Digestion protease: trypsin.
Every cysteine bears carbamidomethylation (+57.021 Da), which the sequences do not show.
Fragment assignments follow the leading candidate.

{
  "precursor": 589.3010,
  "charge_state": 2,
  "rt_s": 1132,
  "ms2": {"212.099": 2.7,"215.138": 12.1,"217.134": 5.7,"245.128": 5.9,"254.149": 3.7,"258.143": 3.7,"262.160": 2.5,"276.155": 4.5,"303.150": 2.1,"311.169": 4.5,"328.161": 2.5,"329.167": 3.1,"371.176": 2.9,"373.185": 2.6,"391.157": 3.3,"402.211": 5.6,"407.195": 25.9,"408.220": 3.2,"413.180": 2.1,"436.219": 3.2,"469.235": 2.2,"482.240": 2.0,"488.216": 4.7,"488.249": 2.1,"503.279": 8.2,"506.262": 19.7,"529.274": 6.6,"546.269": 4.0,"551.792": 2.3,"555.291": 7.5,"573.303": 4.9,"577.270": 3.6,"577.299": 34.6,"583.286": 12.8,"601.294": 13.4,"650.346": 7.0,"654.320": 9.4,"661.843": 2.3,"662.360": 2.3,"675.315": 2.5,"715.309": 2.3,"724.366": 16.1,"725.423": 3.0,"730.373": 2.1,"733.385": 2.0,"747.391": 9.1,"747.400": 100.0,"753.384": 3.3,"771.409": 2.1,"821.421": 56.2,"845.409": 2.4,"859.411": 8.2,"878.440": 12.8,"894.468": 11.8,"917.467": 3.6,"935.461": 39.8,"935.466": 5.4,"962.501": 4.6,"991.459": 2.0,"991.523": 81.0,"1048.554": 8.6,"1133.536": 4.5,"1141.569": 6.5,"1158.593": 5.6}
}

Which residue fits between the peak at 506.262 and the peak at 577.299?
The gap comes to 71.037. The residue that fits is alanine (A), residue mass 71.037.

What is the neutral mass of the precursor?
The m/z less the proton mass (1.00728), all multiplied by 2, is 1176.587 Da.

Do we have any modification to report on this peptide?
No, none to report.

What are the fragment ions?
212.099 is GGP internal, 215.138 is a2+, 258.143 is y2-H2O+, 276.155 is y2+, 373.185 is GPFA internal, 402.211 is y7-H2O++, 407.195 is y3+, 436.219 is b5-H2O+, 488.249 is y4-H2O+, 506.262 is y4+, 546.269 is PFAVM internal, 573.303 is a6+, 577.299 is y5+, 583.286 is b6-H2O+, 601.294 is b6+, 654.320 is b7-H2O+, 675.315 is PFAVME internal, 724.366 is y6+, 753.384 is b8-H2O+, 771.409 is b8+, 821.421 is y7+, 878.440 is y8+, 935.466 is y9+, 1048.554 is y10+

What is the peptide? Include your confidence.
ELGGPFAVMEK
ID confidence: 99%

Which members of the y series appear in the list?
y2, y3, y4, y5, y6, y7, y8, y9 and y10.